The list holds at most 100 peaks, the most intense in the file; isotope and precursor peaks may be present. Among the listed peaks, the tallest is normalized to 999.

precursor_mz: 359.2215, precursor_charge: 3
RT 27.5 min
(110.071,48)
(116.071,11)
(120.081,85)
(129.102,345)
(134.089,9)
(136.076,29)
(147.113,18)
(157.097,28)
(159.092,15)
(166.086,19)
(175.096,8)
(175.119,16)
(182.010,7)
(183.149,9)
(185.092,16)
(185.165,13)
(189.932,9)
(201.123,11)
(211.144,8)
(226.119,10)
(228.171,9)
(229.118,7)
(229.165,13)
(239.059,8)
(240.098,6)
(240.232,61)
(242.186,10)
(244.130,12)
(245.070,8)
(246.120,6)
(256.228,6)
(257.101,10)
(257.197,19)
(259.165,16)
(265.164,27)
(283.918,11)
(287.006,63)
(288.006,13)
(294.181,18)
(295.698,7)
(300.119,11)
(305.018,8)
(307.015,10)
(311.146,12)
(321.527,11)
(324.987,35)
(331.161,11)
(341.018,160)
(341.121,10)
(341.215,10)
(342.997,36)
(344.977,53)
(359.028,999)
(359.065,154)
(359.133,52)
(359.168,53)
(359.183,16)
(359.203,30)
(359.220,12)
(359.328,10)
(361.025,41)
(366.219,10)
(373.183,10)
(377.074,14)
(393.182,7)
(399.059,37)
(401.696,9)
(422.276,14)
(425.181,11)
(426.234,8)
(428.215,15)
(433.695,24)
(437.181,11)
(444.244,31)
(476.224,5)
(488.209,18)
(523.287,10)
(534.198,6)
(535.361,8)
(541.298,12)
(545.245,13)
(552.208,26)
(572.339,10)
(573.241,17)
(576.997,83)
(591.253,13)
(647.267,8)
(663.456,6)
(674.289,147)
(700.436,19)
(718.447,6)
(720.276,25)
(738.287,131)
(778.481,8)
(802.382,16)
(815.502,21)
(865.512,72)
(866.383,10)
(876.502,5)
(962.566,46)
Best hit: IPSDKIKKF (prob. 90%)
Formula: C51H86N12O13; Calculated mass: 1074.6437 Da; Error: -1.0 ppm; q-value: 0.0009; Measured neutral mass: 1074.643 Da; Order not fixed by the main ion series: none
Fragment annotation:
120.081  imm F
166.086  y1
183.149  a2
211.144  b2
294.181  y2
321.527  y8³⁺
359.220  precursor³⁺
422.276  y3
523.287  b5-H2O
535.361  y4
541.298  b5
663.456  y5
778.481  y6
865.512  y7
962.566  y8

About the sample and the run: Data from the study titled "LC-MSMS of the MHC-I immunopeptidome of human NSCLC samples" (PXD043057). The specimen is from Homo sapiens. Frozen tumor tissue homogenized in CHAPS lysis buffer; MHC I complexes immunoprecipitated with W6/32 antibody beads, acid-eluted, peptides desalted on C18 stage tips; label-free nanoLC-MS/MS (C18, positive mode) on Q Exactive HF or Orbitrap Exploris 480. Sample conditions: material: lung tumor tissue; clinical group: non-small cell lung carcinoma; extract: MHC class I immunoprecipitation (W6/32), eluted peptides. Enzyme field: none; sample not digested.